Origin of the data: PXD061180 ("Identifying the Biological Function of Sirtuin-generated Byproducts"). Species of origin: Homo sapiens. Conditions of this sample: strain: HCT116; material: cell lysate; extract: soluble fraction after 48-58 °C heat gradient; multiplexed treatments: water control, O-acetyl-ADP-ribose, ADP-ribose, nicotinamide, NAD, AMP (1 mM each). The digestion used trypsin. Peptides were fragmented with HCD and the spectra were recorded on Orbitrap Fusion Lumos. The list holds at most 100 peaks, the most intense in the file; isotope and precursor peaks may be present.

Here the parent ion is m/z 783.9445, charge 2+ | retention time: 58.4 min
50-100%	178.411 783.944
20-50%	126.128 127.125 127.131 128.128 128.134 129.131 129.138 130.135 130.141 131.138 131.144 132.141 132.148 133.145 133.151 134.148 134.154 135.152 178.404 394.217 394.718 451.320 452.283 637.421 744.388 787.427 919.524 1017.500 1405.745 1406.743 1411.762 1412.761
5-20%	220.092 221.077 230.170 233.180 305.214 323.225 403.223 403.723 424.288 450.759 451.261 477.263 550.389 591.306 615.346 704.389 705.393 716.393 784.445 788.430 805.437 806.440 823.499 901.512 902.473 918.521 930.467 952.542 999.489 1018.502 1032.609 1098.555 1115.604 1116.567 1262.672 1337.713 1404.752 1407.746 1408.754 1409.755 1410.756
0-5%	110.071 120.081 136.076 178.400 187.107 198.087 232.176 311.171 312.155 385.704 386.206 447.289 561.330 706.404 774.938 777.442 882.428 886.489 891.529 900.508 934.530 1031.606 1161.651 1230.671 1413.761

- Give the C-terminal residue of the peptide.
  That is lysine (K).

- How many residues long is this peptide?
  Number of residues: 7.

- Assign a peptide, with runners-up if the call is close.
  [TMTpro]-FYEWSVK[TMTpro]
Match probability: 0.99

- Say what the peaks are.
  prec++ (783.944) | reporter ion (131.144) | reporter ion (131.138) | reporter ion (128.128) | reporter ion (128.134) | reporter ion (130.141) | reporter ion (129.131) | reporter ion (133.151) | reporter ion (132.141) | reporter ion (126.128) | reporter ion (133.145) | reporter ion (134.154) | reporter ion (134.148) | reporter ion (129.138) | reporter ion (132.148) | reporter ion (130.135) | reporter ion (127.131) | reporter ion (127.125) | reporter ion (135.152) | y1+ (451.320) | b3+ (744.388) | b1+ (452.283) | y3+ (637.421) | b5+ (1017.500) | b4+ (930.467) | prec++ M+1 (784.445) | b2+ (615.346) | y4+ (823.499) | y6+ (1115.604) | tag ion (305.214) | y2+ (550.389) | b6+ (1116.567) | b6-H2O+ (1098.555) | a1+ (424.288) | b5-H2O+ (999.489) | y5+ (952.542) | a4+ (902.473) | a3+ (716.393) | b5+ M+1 (1018.502) | y5-H2O+ (934.530) | immonium Y (136.076) | prec-H2O++ (774.938) | immonium F (120.081)

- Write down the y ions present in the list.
  y1, y2, y3, y4, y5 and y6.